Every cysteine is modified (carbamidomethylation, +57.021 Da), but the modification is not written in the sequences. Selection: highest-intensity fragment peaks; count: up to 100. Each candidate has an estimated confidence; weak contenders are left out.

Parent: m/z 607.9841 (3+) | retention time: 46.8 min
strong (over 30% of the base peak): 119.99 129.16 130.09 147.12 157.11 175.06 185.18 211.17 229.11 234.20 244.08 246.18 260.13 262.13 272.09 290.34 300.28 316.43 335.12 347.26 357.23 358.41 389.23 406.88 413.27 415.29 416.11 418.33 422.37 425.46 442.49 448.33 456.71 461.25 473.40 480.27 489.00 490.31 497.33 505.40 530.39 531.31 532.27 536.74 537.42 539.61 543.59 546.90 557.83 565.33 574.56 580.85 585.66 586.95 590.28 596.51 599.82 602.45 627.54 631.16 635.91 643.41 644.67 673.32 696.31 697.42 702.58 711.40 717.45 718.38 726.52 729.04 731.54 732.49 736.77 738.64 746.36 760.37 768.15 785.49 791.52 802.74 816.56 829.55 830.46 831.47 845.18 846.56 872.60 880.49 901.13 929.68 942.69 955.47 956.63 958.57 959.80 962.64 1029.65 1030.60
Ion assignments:
| m/z | ion |
|---|---|
| 147.12 | y1 +K |
| 260.13 | y2 +L |
| 347.26 | y3 +S |
| 418.33 | y4 +A |
| 531.31 | y5 +L |
| 644.67 | y6 +I |
| 731.54 | y7 +S |
| 846.56 | y8 +D |
| 497.33 | y9²⁺ +M(+15.99) |
| 489.00 | b8²⁺ |
| 738.64 | b13²⁺ |
| 129.16 | a1 or y1-H2O |
| 732.49 | y7 13C |
Candidate: RKDLNSDM(+15.99)DSILASLK
Confidence: confident, 99%
Calculated mass: 1820.9302 Da | Precursor error: +0.1 ppm | Bond coverage: 9 of 15 | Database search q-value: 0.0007 | Measured neutral mass: 1820.930 Da | Order taken from the database: R1-D7

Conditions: Peptides were generated by digestion with trypsin. Instrument: Orbitrap Eclipse. Fragment m/z values are accurate only to about 0.5.